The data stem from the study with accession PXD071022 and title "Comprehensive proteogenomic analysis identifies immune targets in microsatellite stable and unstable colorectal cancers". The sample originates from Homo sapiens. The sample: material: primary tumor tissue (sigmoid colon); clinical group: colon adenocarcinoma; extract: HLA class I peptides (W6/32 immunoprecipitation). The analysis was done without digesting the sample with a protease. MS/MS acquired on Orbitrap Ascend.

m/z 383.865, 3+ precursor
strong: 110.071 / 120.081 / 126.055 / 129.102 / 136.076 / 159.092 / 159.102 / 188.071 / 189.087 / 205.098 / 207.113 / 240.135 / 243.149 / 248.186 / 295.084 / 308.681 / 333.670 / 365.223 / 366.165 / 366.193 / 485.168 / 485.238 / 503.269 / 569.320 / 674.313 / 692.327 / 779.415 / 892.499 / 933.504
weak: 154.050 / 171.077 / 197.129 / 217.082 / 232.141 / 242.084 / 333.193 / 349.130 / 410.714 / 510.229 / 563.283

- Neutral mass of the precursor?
  Neutral mass = 3 × (m/z − 1.00728) = 1148.573 Da.

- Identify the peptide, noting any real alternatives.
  {"SELKETEKW": "99%"}

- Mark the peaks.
  y1 205.098
y2 333.193
y4 563.283
y5 692.327
y6(2+) 410.714
y7 933.504
b2 217.082
y5-H2O 674.313
a2 189.087
imm(W) 159.092

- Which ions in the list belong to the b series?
  b2.

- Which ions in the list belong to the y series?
  y1, y2, y4, y5, y6 and y7.

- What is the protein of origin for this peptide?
  Aspartyl aminopeptidase (DNPEP, Q9ULA0), residues 58 to 66.